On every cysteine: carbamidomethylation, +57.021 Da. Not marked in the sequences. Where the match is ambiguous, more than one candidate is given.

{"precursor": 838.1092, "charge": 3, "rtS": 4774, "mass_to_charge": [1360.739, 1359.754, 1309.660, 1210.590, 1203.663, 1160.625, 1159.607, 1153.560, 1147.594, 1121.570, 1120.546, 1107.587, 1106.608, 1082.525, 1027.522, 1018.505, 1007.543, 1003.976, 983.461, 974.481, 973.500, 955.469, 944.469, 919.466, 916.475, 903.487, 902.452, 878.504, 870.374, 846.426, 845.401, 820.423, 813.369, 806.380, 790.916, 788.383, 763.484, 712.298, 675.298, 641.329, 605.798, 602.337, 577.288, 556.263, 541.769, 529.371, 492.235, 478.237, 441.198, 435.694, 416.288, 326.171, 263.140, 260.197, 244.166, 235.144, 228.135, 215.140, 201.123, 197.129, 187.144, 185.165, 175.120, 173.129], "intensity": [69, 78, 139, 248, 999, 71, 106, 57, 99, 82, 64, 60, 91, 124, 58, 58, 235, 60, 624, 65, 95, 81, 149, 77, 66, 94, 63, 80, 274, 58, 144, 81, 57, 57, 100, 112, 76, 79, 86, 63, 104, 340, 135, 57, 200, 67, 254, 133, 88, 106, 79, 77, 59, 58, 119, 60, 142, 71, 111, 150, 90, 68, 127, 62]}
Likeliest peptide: M(+15.99)GEHLQTGIVAGVPVEDYALGVIK (confidence 0.99)
Modified residues: oxidation on M1
Formula: C112H182N28O35S
Calculated monoisotopic mass: 2511.3043 Da
Error: +0.6 ppm
Matched intensity: 63%
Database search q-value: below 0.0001
Protein: DUF1015 domain-containing protein (Esi_0040_0083, D7G0D7)
Location: 98-121
Species: Ectocarpus siliculosus
Neutral mass: 2511.306 Da
Order taken from the database: M1-G8, D17-A19, G21-V22, I23-K24
Annotation: 260.197 (y2), 416.288 (y4), 529.371 (y5), 878.504 (y8), 1007.543 (y9), 1106.608 (y10), 1203.663 (y11), 602.337 (y11^2), 1359.754 (y13), 870.374 (b8), 435.694 (b8^2), 983.461 (b9), 492.235 (b9^2), 1082.525 (b10), 541.769 (b10^2), 1153.560 (b11), 577.288 (b11^2), 1210.590 (b12), 605.798 (b12^2), 1309.660 (b13), 806.380 (b8-CH4SO), 919.466 (b9-CH4SO), 955.469 (a9), 197.129 (internal-VP), 228.135 (internal-VAG), 326.171 (internal-PVE), 441.198 (internal-PVED), 675.298 (internal-PVEDYA)

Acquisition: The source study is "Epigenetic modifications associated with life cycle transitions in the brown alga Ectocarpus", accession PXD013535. This sample is of Ectocarpus siliculosus origin. Protease for the digest: trypsin. Instrument: Q Exactive HF-X; fragmentation: HCD.